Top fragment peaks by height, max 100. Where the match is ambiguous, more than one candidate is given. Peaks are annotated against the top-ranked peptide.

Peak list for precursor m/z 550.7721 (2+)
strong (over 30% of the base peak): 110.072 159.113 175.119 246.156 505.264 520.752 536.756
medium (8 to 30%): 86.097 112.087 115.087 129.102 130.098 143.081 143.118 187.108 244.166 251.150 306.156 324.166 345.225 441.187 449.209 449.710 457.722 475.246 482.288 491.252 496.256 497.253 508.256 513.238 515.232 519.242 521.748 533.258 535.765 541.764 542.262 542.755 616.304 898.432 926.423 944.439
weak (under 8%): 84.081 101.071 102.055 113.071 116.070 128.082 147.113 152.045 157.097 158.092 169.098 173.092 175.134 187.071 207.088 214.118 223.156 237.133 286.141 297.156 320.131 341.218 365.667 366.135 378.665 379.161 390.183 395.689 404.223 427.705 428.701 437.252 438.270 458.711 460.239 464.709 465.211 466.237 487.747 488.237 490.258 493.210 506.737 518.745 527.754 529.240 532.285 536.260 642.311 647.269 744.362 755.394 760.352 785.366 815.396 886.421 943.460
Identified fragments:
175.119: y1
404.223: y3
519.242: y4
616.304: y5
744.362: y6
815.396: y7
187.071: b2
286.141: b3
926.423: b9
158.092: y1-NH3
506.737: y9-NH3++
541.764: prec-H2O++
542.262: prec-NH3++
101.071: immonium Q
112.087: immonium R-NH3
Possible peptides:
* ADVAQPDQTR (confidence 0.99)
Mods: none | Elemental formula: C44H73N15O18 | Backbone bonds with an ion: 7 of 9 | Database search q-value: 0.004 | Protein match: rRNA 2'-O-methyltransferase fibrillarin (FBL, P22087) | Residues: 235-244 | Measured neutral mass: 1099.530 Da

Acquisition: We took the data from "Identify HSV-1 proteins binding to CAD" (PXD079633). The specimen is from Homo sapiens. Sample details: strain: HEK293T; material: cell lysate; genotype: overexpression of Flag-tagged CAD; treatment: HSV-1 infection. The protease here was trypsin. Measured on Q Exactive (HCD).